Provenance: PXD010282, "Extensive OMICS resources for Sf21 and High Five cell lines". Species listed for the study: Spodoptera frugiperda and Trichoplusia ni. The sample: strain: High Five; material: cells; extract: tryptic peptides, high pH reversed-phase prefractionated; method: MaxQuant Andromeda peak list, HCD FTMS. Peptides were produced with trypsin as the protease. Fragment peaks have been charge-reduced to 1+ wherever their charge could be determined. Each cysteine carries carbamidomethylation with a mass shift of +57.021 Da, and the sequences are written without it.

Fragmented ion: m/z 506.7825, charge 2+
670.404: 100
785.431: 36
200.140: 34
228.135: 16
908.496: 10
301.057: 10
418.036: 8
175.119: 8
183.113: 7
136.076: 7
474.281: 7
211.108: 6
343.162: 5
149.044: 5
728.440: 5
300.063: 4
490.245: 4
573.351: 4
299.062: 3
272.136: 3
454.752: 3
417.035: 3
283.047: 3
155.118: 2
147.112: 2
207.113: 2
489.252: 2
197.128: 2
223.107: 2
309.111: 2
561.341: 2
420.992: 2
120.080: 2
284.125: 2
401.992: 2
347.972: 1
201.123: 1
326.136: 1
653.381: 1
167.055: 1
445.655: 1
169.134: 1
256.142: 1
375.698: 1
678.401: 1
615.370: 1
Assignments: 175.119 = y1 +R | 474.281 = y3 +WL | 573.351 = y4 +V | 670.404 = y5 +P | 785.431 = y6 +D | 228.135 = b2 +NL | 343.162 = b3 +D | 653.381 = y5-NH3 | 211.108 = b2-NH3 | 326.136 = b3-NH3 | 200.140 = a2 | 169.134 = internal-PV-CO | 197.128 = internal-PV
Top candidate: NLDPVWLR - 0.99
Elemental formula: C47H73N13O12; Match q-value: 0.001; Source protein: ATP-binding cassette sub-family B member 10, mitochondrial (LOC113496202, A0A7E5VS82); Protein positions: 508-515; Organism: Trichoplusia ni; Precursor neutral mass: 1011.550 Da; Residues whose order the peaks leave open: N1-L2, W6-L7